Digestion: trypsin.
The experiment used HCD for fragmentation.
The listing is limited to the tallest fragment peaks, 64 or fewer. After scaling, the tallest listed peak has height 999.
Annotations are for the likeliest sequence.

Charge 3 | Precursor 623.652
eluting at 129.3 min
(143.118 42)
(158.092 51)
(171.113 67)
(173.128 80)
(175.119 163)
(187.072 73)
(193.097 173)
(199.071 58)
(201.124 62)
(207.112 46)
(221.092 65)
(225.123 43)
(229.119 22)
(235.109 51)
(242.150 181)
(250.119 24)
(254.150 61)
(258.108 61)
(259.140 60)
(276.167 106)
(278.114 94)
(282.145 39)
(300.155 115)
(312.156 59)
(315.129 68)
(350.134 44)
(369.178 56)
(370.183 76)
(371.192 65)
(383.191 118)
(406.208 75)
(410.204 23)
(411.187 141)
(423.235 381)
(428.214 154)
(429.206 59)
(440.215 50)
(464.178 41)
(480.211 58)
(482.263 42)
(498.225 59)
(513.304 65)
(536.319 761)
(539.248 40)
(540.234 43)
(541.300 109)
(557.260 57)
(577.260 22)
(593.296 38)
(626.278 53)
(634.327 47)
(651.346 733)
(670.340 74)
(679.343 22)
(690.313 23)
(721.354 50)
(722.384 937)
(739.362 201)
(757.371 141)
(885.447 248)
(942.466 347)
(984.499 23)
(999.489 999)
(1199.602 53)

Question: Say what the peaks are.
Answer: y9 (999.489), y6 (722.384), y4 (536.319), y5 (651.346), y3 (423.235), y8 (942.466), y7 (885.447), b7-H2O (739.362), b2 (242.150), internal-GY-CO (193.097), y1 (175.119), b4 (428.214), b4-NH3 (411.187), b7 (757.371), internal-EGI (300.155), b5 (541.300), y2 (276.167), internal-GGY (278.114), internal-SL-CO (173.128), y3-NH3 (406.208), b6 (670.340), internal-EG (187.072), internal-QEG (315.129), internal-GI (171.113), b3 (371.192), internal-GY (221.092), a5 (513.304), internal-SL (201.124), internal-QE (258.108), y2-NH3 (259.140), y11 (1199.602), internal-YA (235.109), y1-NH3 (158.092), internal-YA-CO (207.112), internal-YAD (350.134), b2-NH3 (225.123), internal-GI-CO (143.118), internal-EGI-H2O (282.145), b10 (984.499), b4-H2O (410.204), internal-DI (229.119)

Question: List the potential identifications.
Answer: IQEGIESLGGYADIFTR
Confidence: almost certain

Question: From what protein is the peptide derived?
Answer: Propionyl-CoA carboxylase beta chain (AZI86_06340, A0A150WQF9, Bdellovibrio bacteriovorus), residues 141 to 157 (not unique: other genes encoding it, 2).

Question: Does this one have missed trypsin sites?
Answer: No missed cleavages.

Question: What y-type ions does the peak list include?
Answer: y1, y2, y3, y4, y5, y6, y7, y8, y9 and y11.

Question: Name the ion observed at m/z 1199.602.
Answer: Peak m/z 1199.602 -> y11: the last 11 residues (SLGGYADIFTR), charge 1+.